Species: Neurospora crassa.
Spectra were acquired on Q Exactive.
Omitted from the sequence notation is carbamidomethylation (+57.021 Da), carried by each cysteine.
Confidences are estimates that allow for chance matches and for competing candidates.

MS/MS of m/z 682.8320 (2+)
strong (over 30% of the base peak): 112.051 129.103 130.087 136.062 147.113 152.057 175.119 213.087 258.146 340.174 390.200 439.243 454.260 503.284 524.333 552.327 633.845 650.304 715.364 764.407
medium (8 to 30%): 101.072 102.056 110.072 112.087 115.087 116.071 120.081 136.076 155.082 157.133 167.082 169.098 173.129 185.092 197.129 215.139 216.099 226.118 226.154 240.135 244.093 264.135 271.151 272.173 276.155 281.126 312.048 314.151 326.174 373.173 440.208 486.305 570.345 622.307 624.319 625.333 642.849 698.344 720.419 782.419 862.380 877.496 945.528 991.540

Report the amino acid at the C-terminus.
That is lysine (K).

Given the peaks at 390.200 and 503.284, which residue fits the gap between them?
The spacing comes out at 113.084. That corresponds to leucine or isoleucine (L/I), residue mass 113.084.

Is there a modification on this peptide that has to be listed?
Modified: yes (phosphorylation on S3).

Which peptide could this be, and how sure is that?
RNS(ph)VIPDLNEK
How sure: confident, 99%
Not ruled out: none

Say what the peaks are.
  102.056 immonium E
  112.087 immonium R-NH3
  129.103 y1-H2O
  130.087 y1-NH3
  147.113 y1
  185.092 internal PD-CO
  213.087 internal PD
  216.099 internal NE-CO
  244.093 internal NE
  258.146 y2-H2O
  271.151 b2
  276.155 y2
  326.174 internal IPD
  340.174 b3-H3PO4
  373.173 y3-NH3
  390.200 y3
  439.243 b4-H3PO4
  440.208 internal PDLN
  503.284 y4
  552.327 b5-H3PO4
  622.307 a5
  633.845 precursor-H3PO4^2
  650.304 b5
  698.344 y6-NH3
  715.364 y6
  764.407 b7-H3PO4
  862.380 b7
  877.496 b8-H3PO4
  991.540 b9-H3PO4

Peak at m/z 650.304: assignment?
The peak at m/z 650.304 comes from b5, that is, the first 5 residues (RNSVI), charge 1+.

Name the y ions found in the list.
y1, y2, y3, y4 and y6.